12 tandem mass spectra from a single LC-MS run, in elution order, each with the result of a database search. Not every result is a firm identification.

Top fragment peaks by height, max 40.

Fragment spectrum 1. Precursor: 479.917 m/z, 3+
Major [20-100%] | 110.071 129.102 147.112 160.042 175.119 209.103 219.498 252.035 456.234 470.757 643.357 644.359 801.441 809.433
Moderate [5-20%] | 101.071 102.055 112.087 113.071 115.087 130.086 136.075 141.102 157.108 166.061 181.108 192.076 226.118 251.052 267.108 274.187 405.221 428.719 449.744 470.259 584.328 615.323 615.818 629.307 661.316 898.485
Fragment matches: [(175.119, "y1 +R"), (456.234, "y4 +SHG"), (584.328, "y5 +K"), (809.433, "y7 +PQ"), (405.221, "y7^2"), (615.323, "y11^2"), (209.103, "b2 +AH"), (629.307, "b6"), (157.108, "y1-H2O"), (181.108, "a2"), (101.071, "imm Q"), (110.071, "imm H"), (112.087, "imm R-NH3"), (136.075, "imm Y")]
Candidate: AHYGSLPQKSHGR
Posterior probability: 85%
Could also be: none of these (prob. 15%)
Elemental formula: C62H96N22O18
Calculated monoisotopic mass: 1436.7273 Da
Explained intensity: 39%

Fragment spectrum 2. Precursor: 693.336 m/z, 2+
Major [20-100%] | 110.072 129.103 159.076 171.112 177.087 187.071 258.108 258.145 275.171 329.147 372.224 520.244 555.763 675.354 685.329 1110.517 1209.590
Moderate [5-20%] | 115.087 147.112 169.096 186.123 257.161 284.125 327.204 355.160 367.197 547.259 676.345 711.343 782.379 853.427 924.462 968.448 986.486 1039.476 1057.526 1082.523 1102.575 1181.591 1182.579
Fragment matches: [(177.087, "y2 +AS"), (986.486, "y10"), (1057.526, "y11 +A"), (187.071, "b2 +GE"), (258.108, "b3 +A"), (329.147, "b4 +A"), (685.329, "b7 +AER"), (782.379, "b8 +P"), (968.448, "b10 +GE"), (1039.476, "b11 +A"), (520.244, "b11^2"), (1110.517, "b12 +A"), (555.763, "b12^2"), (1209.590, "b13 +V"), (258.145, "y3-H2O"), (1181.591, "y13-H2O"), (1182.579, "y13-NH3"), (159.076, "a2"), (1082.523, "a12"), (171.112, "int AV"), (284.125, "int PGE"), (355.160, "int PGEA")]
Candidate: GEAAAERPGEAAVAS
Posterior probability: 99%
Elemental formula: C56H92N18O23
Calculated monoisotopic mass: 1384.6583 Da
Explained intensity: 63%

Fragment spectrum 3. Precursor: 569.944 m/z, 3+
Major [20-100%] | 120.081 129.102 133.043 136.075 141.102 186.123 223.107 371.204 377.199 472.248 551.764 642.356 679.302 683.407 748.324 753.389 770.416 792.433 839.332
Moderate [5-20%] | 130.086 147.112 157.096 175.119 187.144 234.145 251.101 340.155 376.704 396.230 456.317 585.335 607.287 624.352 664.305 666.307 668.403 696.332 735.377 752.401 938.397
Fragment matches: [(147.112, "y1 +K"), (234.145, "y2 +S"), (371.204, "y3 +H"), (472.248, "y4 +T"), (585.335, "y5 +L"), (642.356, "y6 +G"), (770.416, "y7 +Q"), (186.123, "b1 +(cam)-K"), (679.302, "b5"), (340.155, "b5^2"), (839.332, "b6 +C(cam)"), (938.397, "b7 +V"), (129.102, "y1-H2O"), (130.086, "y1-NH3"), (624.352, "y6-H2O"), (752.401, "y7-H2O"), (753.389, "y7-NH3"), (376.704, "y7-H2O^2"), (377.199, "y7-NH3^2"), (133.043, "imm C(cam)"), (136.075, "imm Y")]
Candidate: (cam)-KYNTDC(cam)VQGLTHSK
Posterior probability: 75%
Could also be: K(cam)YNTDC(cam)VQGLTHSK (prob. 10%); none of these (prob. 15%)
Too few site-determining ions to place the modification firmly.

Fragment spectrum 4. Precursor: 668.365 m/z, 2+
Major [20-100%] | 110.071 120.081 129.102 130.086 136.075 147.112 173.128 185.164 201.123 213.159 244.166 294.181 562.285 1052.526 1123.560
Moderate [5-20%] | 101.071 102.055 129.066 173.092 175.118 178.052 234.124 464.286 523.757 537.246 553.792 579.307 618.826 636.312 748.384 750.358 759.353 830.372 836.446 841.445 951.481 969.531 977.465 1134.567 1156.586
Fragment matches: [(147.112, "y1 +K"), (294.181, "y2 +F"), (464.286, "y4 +VA"), (579.307, "y5 +D"), (836.446, "y7 +KE"), (951.481, "y8 +D"), (1052.526, "y9 +T"), (1123.560, "y10 +A"), (562.285, "y10^2"), (618.826, "y11^2 +I"), (213.159, "b2 +VI"), (129.102, "y1-H2O"), (130.086, "y1-NH3"), (185.164, "a2"), (173.092, "int AT"), (102.055, "imm E"), (120.081, "imm F")]
Candidate: VIATDKEDVAFK
Posterior probability: 99%
Elemental formula: C60H98N14O20
Calculated monoisotopic mass: 1334.7082 Da
Explained intensity: 57%

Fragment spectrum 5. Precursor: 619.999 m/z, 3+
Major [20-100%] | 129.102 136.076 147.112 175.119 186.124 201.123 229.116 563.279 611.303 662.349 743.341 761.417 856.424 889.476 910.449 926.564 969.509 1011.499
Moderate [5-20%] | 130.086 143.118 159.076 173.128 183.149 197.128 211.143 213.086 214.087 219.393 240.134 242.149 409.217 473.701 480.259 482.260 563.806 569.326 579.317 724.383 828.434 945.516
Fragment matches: no assignments
Candidate: no reliable match

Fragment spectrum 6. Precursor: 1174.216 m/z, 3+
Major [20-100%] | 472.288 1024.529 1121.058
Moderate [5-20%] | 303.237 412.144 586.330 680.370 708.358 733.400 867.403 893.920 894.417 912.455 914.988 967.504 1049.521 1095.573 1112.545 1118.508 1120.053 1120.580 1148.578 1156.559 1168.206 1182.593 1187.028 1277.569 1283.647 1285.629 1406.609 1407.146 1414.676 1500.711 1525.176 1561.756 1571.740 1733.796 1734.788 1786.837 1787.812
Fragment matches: [(472.288, "y4"), (586.330, "y5 +N"), (733.400, "y6 +F"), (967.504, "y8 +PH"), (1024.529, "y9 +G"), (1095.573, "y10 +A"), (1182.593, "y11 +S"), (1283.647, "y12 +T"), (1500.711, "y14 +GC(cam)"), (1571.740, "y15 +A"), (1786.837, "y17 +NT"), (893.920, "y17^2"), (1406.609, "y26^2"), (708.358, "b7"), (912.455, "b9 +GF"), (1049.521, "b10 +H"), (1148.578, "b11 +V"), (1285.629, "b12 +H"), (1414.676, "b13 +E"), (1561.756, "b14 +F"), (1733.796, "b16 +GD"), (867.403, "b16^2"), (680.370, "a7"), (1120.580, "a11"), (1168.206, "parent-NH3^3"), (894.417, "y17^2 isotope"), (1734.788, "b16 isotope")]
Candidate: GLTEGLHGFHVHEFGDNTAGC(cam)TSAGPHFNPLSR with an M+1 precursor
Posterior probability: 50%
Could also be: GLTEGLHGFHVHEFGDN(deam)TAGC(cam)TSAGPHFNPLSR (prob. 40%); none of these (prob. 10%)
Deamidation and a 13C precursor both add about 1 Da.

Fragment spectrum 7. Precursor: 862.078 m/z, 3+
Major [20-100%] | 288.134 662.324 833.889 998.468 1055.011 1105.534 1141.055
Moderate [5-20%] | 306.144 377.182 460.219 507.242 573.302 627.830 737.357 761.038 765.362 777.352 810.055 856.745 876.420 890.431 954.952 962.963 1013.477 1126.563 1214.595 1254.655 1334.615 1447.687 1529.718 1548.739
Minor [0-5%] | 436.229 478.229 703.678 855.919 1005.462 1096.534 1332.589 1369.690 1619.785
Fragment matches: [(436.229, "y3 +NFR"), (662.324, "y5 +PE"), (777.352, "y6 +D"), (876.420, "y7 +V"), (1013.477, "y8 +H"), (507.242, "y8^2"), (1126.563, "y9 +L"), (1254.655, "y10 +K"), (627.830, "y10^2"), (1369.690, "y11 +D"), (1529.718, "y12 +C(cam)"), (765.362, "y12^2"), (833.889, "y13^2 +H"), (890.431, "y14^2 +L"), (954.952, "y15^2 +E"), (998.468, "y16^2 +S"), (1055.011, "y17^2 +L"), (288.134, "int FAS-H2O"), (306.144, "int FAS"), (377.182, "int AFAS")]
Candidate: (ac)-GAFASLSELHC(cam)DKLHVDPENFR
Posterior probability: 70%
Could also be: none of these (prob. 30%)

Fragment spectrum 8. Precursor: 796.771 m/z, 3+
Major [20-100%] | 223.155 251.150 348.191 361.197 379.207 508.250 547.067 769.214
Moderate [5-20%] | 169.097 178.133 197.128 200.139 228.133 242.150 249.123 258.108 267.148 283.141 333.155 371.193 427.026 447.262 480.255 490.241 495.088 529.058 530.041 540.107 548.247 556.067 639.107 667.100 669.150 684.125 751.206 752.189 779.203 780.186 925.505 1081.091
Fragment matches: no assignments
Candidate: no confident match

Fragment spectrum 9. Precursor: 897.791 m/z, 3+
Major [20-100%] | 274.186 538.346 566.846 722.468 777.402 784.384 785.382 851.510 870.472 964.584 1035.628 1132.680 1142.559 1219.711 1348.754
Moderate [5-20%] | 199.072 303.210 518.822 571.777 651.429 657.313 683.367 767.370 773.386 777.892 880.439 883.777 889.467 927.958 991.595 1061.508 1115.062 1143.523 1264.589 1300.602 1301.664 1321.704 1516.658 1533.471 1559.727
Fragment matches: [(538.346, "y4"), (651.429, "y5 +I"), (722.468, "y6 +A"), (851.510, "y7 +E"), (964.584, "y8 +I"), (1035.628, "y9 +A"), (1132.680, "y10 +P"), (566.846, "y10^2"), (1219.711, "y11 +S"), (1348.754, "y12 +E")]
Candidate: VPKDERGSAADSEESPAIEAIHLLR with an M+1 precursor
Posterior probability: 90%
Elemental formula: C114H188N34O41
Calculated monoisotopic mass: 2689.3671 Da
Explained intensity: 39%

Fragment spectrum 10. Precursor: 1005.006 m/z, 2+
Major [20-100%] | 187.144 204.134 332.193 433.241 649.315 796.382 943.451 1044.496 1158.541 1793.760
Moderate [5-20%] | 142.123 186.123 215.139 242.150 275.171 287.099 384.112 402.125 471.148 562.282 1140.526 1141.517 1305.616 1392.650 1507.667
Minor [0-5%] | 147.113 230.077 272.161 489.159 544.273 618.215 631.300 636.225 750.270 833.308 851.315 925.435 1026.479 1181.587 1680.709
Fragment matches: [(1181.587, "y10"), (242.150, "b2 +LQ")]
Candidate: LQIWDTAGQ(deam)ESFRSITR
Posterior probability: 45%
Could also be: none of these (prob. 55%)

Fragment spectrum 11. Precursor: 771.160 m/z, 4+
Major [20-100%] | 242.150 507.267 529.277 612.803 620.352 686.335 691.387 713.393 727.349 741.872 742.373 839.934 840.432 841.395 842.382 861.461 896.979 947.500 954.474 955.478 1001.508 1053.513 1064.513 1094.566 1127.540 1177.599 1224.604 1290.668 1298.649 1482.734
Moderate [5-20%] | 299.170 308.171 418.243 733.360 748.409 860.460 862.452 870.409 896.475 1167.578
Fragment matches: [(727.349, "y8"), (841.395, "y9 +N"), (954.474, "y10 +I"), (1167.578, "y12 +NV"), (1482.734, "y15 +PAF"), (741.872, "y15^2"), (839.934, "y17^2 +PV"), (896.475, "y18^2 +L"), (308.171, "b2 +(cam)-HI"), (507.267, "b4 +AQ"), (620.352, "b5 +L"), (691.387, "b6 +A"), (748.409, "b7 +G"), (862.452, "b8 +N"), (1064.513, "b10 +SD"), (1177.599, "b11 +L"), (1290.668, "b12 +I"), (733.360, "y15-NH3^2"), (242.150, "int QL"), (529.277, "int PAFNV"), (742.373, "y15^2 isotope"), (840.432, "y17^2 isotope"), (896.979, "y18^2 isotope"), (955.478, "y10 isotope")]
Candidate: (cam)-HIAQLAGNSDLILPVPAFNVINGGSHAGNK
Posterior probability: 40%
Could also be: H(cam)IAQLAGNSDLILPVPAFNVINGGSHAGNK (prob. 30%); none of these (prob. 30%)
Too few site-determining ions to place the modification firmly.

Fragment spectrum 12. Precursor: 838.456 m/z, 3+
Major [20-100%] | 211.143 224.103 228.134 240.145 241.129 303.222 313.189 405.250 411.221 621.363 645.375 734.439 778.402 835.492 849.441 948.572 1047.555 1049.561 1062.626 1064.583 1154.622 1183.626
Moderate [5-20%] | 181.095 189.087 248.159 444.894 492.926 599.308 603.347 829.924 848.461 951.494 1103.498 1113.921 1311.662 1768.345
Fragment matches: [(248.159, "y2 +TK"), (411.221, "y3 +Y"), (621.363, "y5 +PI"), (734.439, "y6 +L"), (835.492, "y7 +T"), (948.572, "y8 +I"), (1062.626, "y9 +N"), (645.375, "y11^2 +NL"), (189.087, "b2 +ST"), (951.494, "b9"), (1064.583, "b10 +I"), (603.347, "y5-H2O"), (1154.622, "y20-NH3^2"), (1047.555, "b10-NH3"), (211.143, "int LP"), (228.134, "int NL")]
Candidate: STRGLVHQ(deam)AIC(cam)NLNITLPIYTK
Posterior probability: 90%
Elemental formula: C111H185N31O33S
Calculated monoisotopic mass: 2512.3472 Da
Explained intensity: 50%

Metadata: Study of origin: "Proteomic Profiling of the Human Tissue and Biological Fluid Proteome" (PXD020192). Taxon: Homo sapiens. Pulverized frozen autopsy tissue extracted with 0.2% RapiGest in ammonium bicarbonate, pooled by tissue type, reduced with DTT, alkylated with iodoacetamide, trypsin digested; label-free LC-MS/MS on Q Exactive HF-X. Recorded for this sample: material: medulla oblongata; clinical group: normal. Enzymatic digestion was performed using trypsin. Which fragmentation method? HCD.